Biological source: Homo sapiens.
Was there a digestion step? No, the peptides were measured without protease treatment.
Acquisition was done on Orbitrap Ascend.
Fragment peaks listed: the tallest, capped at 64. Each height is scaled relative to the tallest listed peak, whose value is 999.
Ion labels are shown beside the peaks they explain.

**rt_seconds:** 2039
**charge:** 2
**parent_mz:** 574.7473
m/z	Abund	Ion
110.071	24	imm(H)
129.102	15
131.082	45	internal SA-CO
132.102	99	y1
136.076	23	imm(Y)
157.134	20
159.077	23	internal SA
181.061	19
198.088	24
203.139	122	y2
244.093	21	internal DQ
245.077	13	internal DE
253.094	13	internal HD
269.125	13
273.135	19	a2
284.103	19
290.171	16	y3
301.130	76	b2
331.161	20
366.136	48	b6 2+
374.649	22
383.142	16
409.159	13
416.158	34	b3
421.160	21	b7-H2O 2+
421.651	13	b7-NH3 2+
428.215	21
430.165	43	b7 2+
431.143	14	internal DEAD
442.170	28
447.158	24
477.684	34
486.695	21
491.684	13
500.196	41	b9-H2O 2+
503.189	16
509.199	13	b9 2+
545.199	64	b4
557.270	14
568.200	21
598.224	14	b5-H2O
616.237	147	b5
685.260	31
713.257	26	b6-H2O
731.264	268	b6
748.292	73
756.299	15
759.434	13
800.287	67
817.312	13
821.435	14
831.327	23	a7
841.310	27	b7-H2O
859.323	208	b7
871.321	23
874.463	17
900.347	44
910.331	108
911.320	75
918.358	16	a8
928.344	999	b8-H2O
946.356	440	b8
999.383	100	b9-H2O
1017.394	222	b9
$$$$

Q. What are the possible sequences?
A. YHDEADQSAL, 0.99

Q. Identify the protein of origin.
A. General transcription factor 3C polypeptide 1 (GTF3C1, Q12789), residues 1246 to 1255.

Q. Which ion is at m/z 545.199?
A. It is b4 at m/z 545.199: the first 4 residues (YHDE), charge 1+.

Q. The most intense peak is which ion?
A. m/z 928.344 = b8-H2O; the first 8 residues (YHDEADQS), charge 1+ after loss of water.

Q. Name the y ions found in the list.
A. y1, y2 and y3.